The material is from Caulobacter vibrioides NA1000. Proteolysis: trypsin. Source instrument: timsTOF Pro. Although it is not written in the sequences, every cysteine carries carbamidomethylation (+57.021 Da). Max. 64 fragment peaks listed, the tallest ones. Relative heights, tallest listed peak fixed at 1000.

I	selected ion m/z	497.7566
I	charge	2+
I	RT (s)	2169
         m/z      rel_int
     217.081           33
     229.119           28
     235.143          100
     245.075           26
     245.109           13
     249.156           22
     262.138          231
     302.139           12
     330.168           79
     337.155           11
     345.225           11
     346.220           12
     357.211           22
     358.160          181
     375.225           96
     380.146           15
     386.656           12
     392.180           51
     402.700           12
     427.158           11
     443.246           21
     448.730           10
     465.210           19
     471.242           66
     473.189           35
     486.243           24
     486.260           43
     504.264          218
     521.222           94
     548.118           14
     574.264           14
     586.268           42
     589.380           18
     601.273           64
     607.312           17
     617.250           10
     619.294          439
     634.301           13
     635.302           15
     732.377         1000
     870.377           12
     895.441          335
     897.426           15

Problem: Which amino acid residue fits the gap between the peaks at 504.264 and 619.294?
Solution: The two peaks differ by 115.030; this matches aspartate (D), residue mass 115.027.

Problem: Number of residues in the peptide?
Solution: The peptide has 8 residues.

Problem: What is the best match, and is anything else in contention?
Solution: VYIDEIDK
Conf.: 0.99

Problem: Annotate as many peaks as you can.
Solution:
732.377  y6
619.294  y5
895.441  y7
262.138  y2
504.264  y4
358.160  internal-IDE
235.143  a2
375.225  y3
521.222  internal-YIDE
471.242  internal-IDEI
601.273  y5-H2O
392.180  internal-YID
486.260  y4-H2O
473.189  internal-DEID
217.081  internal-DE-CO
229.119  internal-ID
245.075  internal-DE
357.211  y3-H2O
245.109  y2-NH3

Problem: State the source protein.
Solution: ATP-dependent Clp protease ATP-binding subunit ClpX (clpX, B8GX14), residues 180 to 187.

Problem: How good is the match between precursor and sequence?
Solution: With a calculated m/z of 497.7582, the error comes to -3.2 ppm.